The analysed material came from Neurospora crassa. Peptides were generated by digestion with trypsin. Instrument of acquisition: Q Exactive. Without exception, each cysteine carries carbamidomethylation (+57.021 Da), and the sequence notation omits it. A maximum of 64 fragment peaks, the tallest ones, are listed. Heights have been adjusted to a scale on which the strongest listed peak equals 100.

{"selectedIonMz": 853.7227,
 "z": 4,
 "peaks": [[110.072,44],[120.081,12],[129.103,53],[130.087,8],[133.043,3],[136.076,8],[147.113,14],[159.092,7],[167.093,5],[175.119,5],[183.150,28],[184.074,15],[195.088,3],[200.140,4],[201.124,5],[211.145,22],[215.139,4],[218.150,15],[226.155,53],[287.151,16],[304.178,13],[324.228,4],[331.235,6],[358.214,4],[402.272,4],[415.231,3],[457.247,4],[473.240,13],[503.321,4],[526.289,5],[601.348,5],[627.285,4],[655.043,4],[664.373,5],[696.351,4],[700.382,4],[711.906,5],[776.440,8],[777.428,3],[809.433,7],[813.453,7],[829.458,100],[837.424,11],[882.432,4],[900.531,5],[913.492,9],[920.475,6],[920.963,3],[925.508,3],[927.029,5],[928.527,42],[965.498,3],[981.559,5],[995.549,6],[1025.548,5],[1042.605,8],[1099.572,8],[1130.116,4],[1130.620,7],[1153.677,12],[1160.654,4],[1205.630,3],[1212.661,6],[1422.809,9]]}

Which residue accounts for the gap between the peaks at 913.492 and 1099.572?
The gap is 186.080, which matches tryptophan (W), residue mass 186.079.

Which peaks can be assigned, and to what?
immonium H 110.072 | immonium F 120.081 | y1-H2O+ 129.103 | y1-NH3+ 130.087 | immonium C(cam) 133.043 | y1+ 147.113 | immonium W 159.092 | internal-GH-CO 167.093 | internal-PL-CO 183.150 | internal-GH 195.088 | y2-H2O+ 200.140 | y2-NH3+ 201.124 | internal-PL 211.145 | internal-LT 215.139 | y2+ 218.150 | internal-PK 226.155 | b2-NH3+ 287.151 | b2+ 304.178 | internal-PII 324.228 | y3+ 331.235 | internal-PLF 358.214 | y4+ 402.272 | b7++ 415.231 | y8++ 457.247 | internal-PLFD 473.240 | y5+ 503.321 | internal-PLSLD 526.289 | b5+ 601.348 | y12++ 711.906 | y7+ 776.440 | b14++ 813.453 | b7+ 829.458 | a8+ 900.531 | y8+ 913.492 | b17++ 927.029 | b8+ 928.527 | b18++ 995.549 | y9+ 1099.572 | y20++ 1130.116 | y20++ isotope 1130.620 | b10+ 1153.677 | y10+ 1212.661 | y12+ 1422.809

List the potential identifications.
FRPLSLDVPKPLFDVAGHPIIWHCLTAIAK 99%

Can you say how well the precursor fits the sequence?
The deviation from the calculated m/z of 853.7245 is -2.1 ppm.

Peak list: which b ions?
b2, b5, b7, b8, b10, b14, b17 and b18.

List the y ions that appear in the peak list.
y1, y2, y3, y4, y5, y7, y8, y9, y10, y12 and y20.